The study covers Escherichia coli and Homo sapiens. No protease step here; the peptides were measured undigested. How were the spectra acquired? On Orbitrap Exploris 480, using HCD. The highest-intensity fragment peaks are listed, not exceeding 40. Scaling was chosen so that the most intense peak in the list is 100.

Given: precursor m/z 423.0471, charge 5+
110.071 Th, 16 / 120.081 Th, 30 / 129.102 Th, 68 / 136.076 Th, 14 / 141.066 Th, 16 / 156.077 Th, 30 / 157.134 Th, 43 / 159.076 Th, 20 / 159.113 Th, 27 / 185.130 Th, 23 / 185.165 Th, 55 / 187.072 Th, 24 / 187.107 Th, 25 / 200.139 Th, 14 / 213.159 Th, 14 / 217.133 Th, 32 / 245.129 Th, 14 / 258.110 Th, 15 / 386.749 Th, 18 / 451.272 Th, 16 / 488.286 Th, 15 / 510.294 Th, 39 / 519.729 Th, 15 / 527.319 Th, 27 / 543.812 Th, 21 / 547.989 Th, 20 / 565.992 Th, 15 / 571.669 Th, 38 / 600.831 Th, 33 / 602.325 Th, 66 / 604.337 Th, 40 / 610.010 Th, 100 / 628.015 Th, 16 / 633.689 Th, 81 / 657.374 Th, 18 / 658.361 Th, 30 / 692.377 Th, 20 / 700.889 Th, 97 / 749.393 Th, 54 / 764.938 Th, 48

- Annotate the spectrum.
  386.749 is y_6^2+, 451.272 is y_7^2+, 543.812 is y_9^2+, 600.831 is y_10^2+, 657.374 is y_11^2+, 700.889 is y_12^2+, 764.938 is y_13^2+, 510.294 is y_13^3+, 547.989 is y_14^3+, 571.669 is y_15^3+, 610.010 is y_16^3+, 633.689 is y_17^3+, 213.159 is b_2, 692.377 is y_12-NH3^2+, 185.165 is a_2, 157.134 is LA-CO internal, 159.076 is AD-CO internal, 185.130 is LA internal, 187.072 is AD internal, 258.110 is ADA internal

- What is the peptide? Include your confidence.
  VLADALKSINNAEKRGKRQ
How sure: 0.99

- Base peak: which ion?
  Peak at m/z 610.010, assigned y_16^3+: the last 16 residues (DALKSINNAEKRGKRQ), charge 3+.